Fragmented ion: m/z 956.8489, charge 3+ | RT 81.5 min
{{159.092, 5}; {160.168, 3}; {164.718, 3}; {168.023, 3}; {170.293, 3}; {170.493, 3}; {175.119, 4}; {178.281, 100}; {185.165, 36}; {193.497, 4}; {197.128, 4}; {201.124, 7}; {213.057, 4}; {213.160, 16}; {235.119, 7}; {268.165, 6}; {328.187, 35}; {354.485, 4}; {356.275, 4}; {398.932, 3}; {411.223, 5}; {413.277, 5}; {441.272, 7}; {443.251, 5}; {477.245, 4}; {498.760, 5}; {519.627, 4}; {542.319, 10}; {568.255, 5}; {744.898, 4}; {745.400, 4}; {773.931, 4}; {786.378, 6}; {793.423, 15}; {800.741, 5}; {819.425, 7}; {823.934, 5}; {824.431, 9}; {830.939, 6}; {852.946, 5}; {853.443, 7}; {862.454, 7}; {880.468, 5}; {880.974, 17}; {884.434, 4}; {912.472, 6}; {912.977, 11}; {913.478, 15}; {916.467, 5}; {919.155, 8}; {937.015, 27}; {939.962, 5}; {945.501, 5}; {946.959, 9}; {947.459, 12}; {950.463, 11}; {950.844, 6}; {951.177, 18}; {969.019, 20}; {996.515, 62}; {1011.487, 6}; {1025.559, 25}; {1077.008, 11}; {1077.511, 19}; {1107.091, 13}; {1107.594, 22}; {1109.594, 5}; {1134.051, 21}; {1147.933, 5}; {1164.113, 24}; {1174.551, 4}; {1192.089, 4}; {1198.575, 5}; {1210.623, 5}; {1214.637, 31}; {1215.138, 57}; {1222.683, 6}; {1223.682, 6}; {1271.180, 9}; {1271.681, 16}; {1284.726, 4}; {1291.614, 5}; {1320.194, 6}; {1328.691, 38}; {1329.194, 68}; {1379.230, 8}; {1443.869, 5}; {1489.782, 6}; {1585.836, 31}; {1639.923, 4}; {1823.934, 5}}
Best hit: LVDLTNYLLTHPHELIPLTFFSER
ID confidence: 99%
Runners-up: -
Mods: none
Molecular formula: C135H206N32O37
Calculated monoisotopic mass: 2867.5222 Da
Error: +0.9 ppm
Bonds covered: 16 of 23
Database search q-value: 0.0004
Source protein: Purine biosynthesis transcriptional repressor PurR (purR, P37551)
Measured neutral mass: 2867.525 Da
Fragment annotation:
m/z 175.119: y1+
m/z 185.165: a2+
m/z 213.160: b2+
m/z 235.119: internal HP
m/z 328.187: b3+
m/z 413.277: a4+
m/z 441.272: b4+
m/z 477.245: internal PHEL
m/z 498.760: y8++
m/z 542.319: b5+
m/z 744.898: y12++
m/z 745.400: y12++ M+1
m/z 786.378: y6+
m/z 793.423: y13++
m/z 819.425: b7+
m/z 823.934: b14++
m/z 824.431: b14++ M+1
m/z 852.946: y14-H2O++
m/z 853.443: y14-NH3++
m/z 880.468: b15++
m/z 912.472: y15++
m/z 912.977: y15++ M+1
m/z 913.478: y15++ M+2
m/z 919.155: y23+++
m/z 937.015: b16++
m/z 950.844: parent-H2O+++
m/z 951.177: parent-NH3+++
m/z 969.019: y16++
m/z 996.515: y8+
m/z 1025.559: y17++
m/z 1107.091: y18++
m/z 1107.594: y18++ M+1
m/z 1109.594: y9+
m/z 1164.113: y19++
m/z 1214.637: y20++
m/z 1215.138: y20++ M+1
m/z 1222.683: y10+
m/z 1223.682: y10+ M+1
m/z 1271.180: y21++
m/z 1271.681: y21++ M+1
m/z 1328.691: y22++
m/z 1329.194: y22++ M+1
m/z 1585.836: y13+
m/z 1823.934: y15+

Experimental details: Species of origin: Bacillus subtilis subsp. subtilis str. 168. Recorded for this sample: strain: 168; material: cells, soluble proteome; treatment: in-cell crosslinking with DSSO; extract: crosslinked peptides enriched by cation exchange and size exclusion chromatography. Protease for the digest: trypsin. These spectra were measured on Orbitrap Fusion Lumos.